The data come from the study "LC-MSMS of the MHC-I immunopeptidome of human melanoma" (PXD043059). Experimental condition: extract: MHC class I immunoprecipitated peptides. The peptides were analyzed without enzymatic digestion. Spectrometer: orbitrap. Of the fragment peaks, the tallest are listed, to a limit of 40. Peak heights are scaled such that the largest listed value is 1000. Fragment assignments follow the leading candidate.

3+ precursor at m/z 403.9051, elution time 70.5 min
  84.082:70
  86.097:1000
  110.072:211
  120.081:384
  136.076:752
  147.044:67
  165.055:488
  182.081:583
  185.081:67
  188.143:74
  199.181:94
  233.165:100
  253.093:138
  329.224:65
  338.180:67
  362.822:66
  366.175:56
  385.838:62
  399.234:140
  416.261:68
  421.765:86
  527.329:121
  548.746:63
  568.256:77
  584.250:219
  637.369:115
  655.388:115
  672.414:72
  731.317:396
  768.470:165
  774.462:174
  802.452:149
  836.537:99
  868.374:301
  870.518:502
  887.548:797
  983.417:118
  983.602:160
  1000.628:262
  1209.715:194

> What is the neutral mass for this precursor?
Multiplying (m/z − 1.00728) by 3 gives a neutral mass of 1208.693 Da.

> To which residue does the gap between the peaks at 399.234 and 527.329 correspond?
Subtraction gives 128.095, which matches the residue mass of lysine (K) (128.095).

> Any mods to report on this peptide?
No.

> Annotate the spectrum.
182.081  y1
399.234  b3
527.329  b4
655.388  b5
802.452  b6
774.462  a6
84.082  imm(K-NH3)
86.097  imm(L/I)
120.081  imm(F)
136.076  imm(Y)

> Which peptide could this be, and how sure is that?
RIEKQFLLY
Estimated probability: 99%

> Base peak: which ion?
That peak, m/z 86.097, is imm(L/I): the immonium ion of leucine or isoleucine.

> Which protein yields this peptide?
Vacuole membrane protein 1 (VMP1, Q96GC9), residues 105 to 113.

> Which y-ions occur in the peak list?
y1.